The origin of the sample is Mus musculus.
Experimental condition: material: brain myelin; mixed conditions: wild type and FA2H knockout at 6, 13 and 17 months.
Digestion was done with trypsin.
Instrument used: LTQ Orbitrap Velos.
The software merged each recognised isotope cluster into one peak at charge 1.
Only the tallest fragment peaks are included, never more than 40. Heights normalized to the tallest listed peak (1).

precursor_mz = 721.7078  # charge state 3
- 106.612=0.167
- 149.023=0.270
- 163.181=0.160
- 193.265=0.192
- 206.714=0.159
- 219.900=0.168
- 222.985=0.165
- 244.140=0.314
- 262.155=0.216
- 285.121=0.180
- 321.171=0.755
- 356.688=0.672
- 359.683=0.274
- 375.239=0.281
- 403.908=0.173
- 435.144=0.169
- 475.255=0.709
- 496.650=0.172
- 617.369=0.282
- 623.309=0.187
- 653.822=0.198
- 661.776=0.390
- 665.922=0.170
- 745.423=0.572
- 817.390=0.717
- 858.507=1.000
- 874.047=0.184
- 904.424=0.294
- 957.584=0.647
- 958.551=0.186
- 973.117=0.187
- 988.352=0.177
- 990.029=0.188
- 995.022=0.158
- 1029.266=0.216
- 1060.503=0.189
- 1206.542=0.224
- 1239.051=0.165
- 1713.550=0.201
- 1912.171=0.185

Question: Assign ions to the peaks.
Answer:
m/z 244.140: y2-H2O
m/z 262.155: y2
m/z 375.239: y3
m/z 475.255: b2
m/z 617.369: y5
m/z 745.423: y6
m/z 817.390: b5
m/z 858.507: y7
m/z 904.424: b6
m/z 957.584: y8
m/z 1206.542: b9

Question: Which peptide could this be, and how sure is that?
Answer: (tmt)-AC(pam)PC(pam)ASSSQVLQELLSR (99%)

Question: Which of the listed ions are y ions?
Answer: y2, y3, y5, y6, y7 and y8.

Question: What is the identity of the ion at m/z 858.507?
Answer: It is y7 at m/z 858.507: the last 7 residues (LQELLSR), charge 1+.

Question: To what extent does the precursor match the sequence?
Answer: Compared with the calculated m/z (721.7082), the error amounts to -0.5 ppm.

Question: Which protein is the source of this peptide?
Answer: Tenascin-R (Tnr, Q8BYI9), residues 124 to 140.